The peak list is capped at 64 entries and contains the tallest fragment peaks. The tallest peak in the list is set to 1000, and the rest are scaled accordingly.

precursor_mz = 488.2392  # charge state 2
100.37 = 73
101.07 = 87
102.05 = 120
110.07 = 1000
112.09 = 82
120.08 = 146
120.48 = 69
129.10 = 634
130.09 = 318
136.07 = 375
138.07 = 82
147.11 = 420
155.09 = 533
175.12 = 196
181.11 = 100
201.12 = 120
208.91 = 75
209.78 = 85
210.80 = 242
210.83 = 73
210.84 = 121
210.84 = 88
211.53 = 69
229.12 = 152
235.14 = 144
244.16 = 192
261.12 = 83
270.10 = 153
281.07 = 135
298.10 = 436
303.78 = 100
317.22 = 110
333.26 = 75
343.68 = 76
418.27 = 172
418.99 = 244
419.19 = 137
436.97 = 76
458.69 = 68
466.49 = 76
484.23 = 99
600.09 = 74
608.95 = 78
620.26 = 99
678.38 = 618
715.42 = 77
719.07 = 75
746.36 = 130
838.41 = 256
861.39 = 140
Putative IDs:
1. HC[Carbamidomethyl]PYTGLK: 0.99
Modified residues: carbamidomethylation on C2; Formula: C43H66N12O12S; Calculated mass: 974.4644 Da; Share of listed intensity explained: 53%; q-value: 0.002; Precursor neutral mass: 974.464 Da; Order not shown by the fragments: P3-Y4, G6-L7
Identified fragments:
100.37 = 73 <?>
101.07 = 87 <?>
102.05 = 120 <?>
110.07 = 1000 <imm. H>
112.09 = 82 <?>
120.08 = 146 <?>
120.48 = 69 <?>
129.10 = 634 <y1-H2O>
130.09 = 318 <y1-NH3>
136.07 = 375 <imm. Y>
138.07 = 82 <?>
147.11 = 420 <y1>
155.09 = 533 <?>
175.12 = 196 <?>
181.11 = 100 <?>
201.12 = 120 <y4-NH3 2+>
208.91 = 75 <?>
209.78 = 85 <?>
210.80 = 242 <?>
210.83 = 73 <?>
210.84 = 121 <?>
210.84 = 88 <?>
211.53 = 69 <?>
229.12 = 152 <?>
235.14 = 144 <?>
244.16 = 192 <?>
261.12 = 83 <int. PY>
270.10 = 153 <a2>
281.07 = 135 <?>
298.10 = 436 <b2>
303.78 = 100 <?>
317.22 = 110 <y3>
333.26 = 75 <?>
343.68 = 76 <?>
418.27 = 172 <y4>
418.99 = 244 <?>
419.19 = 137 <int. PYTG>
436.97 = 76 <?>
458.69 = 68 <?>
466.49 = 76 <?>
484.23 = 99 <?>
600.09 = 74 <?>
608.95 = 78 <?>
620.26 = 99 <?>
678.38 = 618 <y6>
715.42 = 77 <?>
719.07 = 75 <?>
746.36 = 130 <?>
838.41 = 256 <y7>
861.39 = 140 <?>

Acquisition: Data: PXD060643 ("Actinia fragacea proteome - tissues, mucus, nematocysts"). The sample is from Actinia fragacea. Sample details: extract: SDT buffer protein extract, trypsin digest. Peptides were produced with trypsin as the protease. These are HCD spectra acquired on Q Exactive HF.